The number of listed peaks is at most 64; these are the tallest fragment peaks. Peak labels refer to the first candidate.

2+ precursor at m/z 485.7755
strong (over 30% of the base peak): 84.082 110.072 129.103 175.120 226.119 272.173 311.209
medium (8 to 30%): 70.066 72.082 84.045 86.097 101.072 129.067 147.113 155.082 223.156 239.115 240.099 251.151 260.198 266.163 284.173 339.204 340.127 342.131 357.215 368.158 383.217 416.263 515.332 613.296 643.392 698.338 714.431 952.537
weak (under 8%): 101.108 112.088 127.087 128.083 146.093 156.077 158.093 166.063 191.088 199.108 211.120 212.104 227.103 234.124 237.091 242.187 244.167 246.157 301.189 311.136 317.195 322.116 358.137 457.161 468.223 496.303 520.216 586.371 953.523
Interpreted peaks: {"175.120": "y1", "714.431": "y8", "643.392": "y7", "240.099": "b2-NH3", "101.072": "a1", "84.045": "Q-NH3 immonium", "72.082": "V immonium", "416.263": "y4", "515.332": "y5", "368.158": "b4-NH3", "239.115": "b2-H2O", "311.136": "b3-NH3", "246.157": "y2", "158.093": "y1-NH3", "586.371": "y6", "317.195": "y3", "112.088": "R-NH3 immonium"}
ID: QQAGAVVAAR [99%]
Molecular formula: C40H71N15O13; Share of listed intensity explained: 23%; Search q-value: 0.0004; Source protein: SPFH domain / Band 7 family protein (SRIMR7_14220, A0ABY3Z0N1); Precursor neutral mass: 969.536 Da; Order not shown by the fragments: none

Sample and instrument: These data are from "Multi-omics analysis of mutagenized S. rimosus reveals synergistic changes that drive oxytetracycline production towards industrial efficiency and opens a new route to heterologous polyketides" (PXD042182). The sample analysed here came from Streptomyces rimosus subsp. rimosus. Recorded for this sample: material: cells. The sample was digested using trypsin. Instrument = Q Exactive HF. The software merged each recognised isotope cluster into one peak at charge 1.